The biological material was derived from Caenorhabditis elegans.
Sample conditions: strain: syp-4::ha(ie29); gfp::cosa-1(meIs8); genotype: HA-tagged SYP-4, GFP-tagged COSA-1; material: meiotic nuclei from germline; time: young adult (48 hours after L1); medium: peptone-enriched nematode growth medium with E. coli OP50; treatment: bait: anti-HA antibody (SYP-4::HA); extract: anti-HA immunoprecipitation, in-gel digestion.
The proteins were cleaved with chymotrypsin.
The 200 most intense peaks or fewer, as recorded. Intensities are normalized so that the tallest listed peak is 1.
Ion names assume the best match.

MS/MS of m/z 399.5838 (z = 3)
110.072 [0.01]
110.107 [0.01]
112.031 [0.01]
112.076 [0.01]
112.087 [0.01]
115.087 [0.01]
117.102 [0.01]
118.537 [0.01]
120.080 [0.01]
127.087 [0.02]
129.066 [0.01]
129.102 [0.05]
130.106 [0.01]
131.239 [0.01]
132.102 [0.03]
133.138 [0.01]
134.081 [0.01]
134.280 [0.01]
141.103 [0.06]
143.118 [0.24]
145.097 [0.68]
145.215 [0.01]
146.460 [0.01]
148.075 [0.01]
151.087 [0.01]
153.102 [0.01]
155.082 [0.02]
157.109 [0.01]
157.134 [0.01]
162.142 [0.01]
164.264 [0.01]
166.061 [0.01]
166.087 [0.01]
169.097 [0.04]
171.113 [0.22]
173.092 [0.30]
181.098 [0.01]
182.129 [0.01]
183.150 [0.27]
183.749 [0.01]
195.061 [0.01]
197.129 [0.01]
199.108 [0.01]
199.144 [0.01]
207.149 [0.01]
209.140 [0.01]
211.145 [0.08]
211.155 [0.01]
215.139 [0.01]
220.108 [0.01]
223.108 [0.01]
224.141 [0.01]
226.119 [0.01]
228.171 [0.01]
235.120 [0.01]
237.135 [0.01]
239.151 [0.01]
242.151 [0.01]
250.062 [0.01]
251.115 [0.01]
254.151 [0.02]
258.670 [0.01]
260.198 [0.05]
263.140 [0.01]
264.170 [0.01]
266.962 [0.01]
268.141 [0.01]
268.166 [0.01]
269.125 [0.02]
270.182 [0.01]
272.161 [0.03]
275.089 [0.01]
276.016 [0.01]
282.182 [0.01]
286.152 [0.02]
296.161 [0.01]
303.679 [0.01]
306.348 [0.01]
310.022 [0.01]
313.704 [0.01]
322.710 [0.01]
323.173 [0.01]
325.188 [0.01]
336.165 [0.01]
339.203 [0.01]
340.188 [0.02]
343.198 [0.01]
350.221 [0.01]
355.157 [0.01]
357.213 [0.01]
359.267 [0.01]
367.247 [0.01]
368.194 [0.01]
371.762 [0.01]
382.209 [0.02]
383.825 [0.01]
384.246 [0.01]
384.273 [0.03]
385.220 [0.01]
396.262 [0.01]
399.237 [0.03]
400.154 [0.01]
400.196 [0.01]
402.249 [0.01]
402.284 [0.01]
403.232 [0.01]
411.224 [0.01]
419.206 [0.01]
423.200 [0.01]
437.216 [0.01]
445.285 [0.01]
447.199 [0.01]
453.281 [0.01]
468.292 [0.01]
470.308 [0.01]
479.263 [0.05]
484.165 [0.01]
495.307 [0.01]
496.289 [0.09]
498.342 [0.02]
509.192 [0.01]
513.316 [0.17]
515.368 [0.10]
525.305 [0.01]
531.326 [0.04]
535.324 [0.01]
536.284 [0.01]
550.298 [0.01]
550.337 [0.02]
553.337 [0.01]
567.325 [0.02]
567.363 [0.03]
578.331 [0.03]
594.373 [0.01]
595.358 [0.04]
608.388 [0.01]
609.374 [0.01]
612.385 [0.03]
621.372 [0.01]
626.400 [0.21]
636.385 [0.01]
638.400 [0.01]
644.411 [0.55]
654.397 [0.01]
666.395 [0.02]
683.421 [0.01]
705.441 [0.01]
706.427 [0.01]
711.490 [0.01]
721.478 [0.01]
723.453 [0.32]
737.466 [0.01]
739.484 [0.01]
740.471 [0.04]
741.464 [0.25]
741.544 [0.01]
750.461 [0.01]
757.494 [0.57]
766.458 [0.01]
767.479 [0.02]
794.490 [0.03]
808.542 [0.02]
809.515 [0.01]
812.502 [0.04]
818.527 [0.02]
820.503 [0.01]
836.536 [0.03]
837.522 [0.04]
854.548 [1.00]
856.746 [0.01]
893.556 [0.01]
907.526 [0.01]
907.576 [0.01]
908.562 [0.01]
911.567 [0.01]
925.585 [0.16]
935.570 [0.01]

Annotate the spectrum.
854.548 -> y7 | 145.097 -> a2 | 757.494 -> y6 | 644.411 -> y5 | 723.453 -> PIERVK internal | 173.092 -> b2 | 183.150 -> PI-CO internal | 143.118 -> AV-CO internal | 171.113 -> AV internal | 626.400 -> y5-H2O | 513.316 -> ERVK internal | 925.585 -> y8 | 515.368 -> y4 | 496.289 -> PIER internal | 211.145 -> PI internal | 141.103 -> AP-CO internal | 260.198 -> y2 | 169.097 -> AP internal | 595.358 -> PIERV internal | 740.471 -> y6-NH3 | 837.522 -> y7-NH3 | 132.102 -> y1 | 836.536 -> y7-H2O | 272.161 -> b3 | 384.273 -> RVK internal | 399.237 -> IER internal | 286.152 -> ER internal | 498.342 -> y4-NH3 | 340.188 -> PIE internal | 254.151 -> b3-H2O | 155.082 -> b2-H2O | 242.151 -> AVA internal | 228.171 -> VK internal | 907.576 -> y8-H2O | 359.267 -> y3 | 908.562 -> y8-NH3 | 553.337 -> b6 | 739.484 -> y6-H2O | 343.198 -> b4 | 385.220 -> ERV internal | 268.166 -> VAP internal | 411.224 -> APIE internal | 322.710 -> y5 2+ | 282.182 -> API internal | 339.203 -> AVAP internal | 325.188 -> b4-H2O | 112.087 -> R-NH3 immonium | 313.704 -> y5-H2O 2+ | 268.141 -> ER-H2O internal | 535.324 -> b6-H2O

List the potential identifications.
TAVAPIERVKL (0.99)

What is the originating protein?
ADP/ATP translocase (ant-1.4, G5EFU2), residues 41 to 51 (shared; other genes: 5).

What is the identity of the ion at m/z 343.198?
For m/z 343.198, the assignment is b4: the first 4 residues (TAVA), charge 1+.

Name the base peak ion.
m/z 854.548 corresponds to y7, i.e. the last 7 residues (PIERVKL), charge 1+.

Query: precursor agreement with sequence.
theoretical_mz=399.5836; error=+0.6 ppm.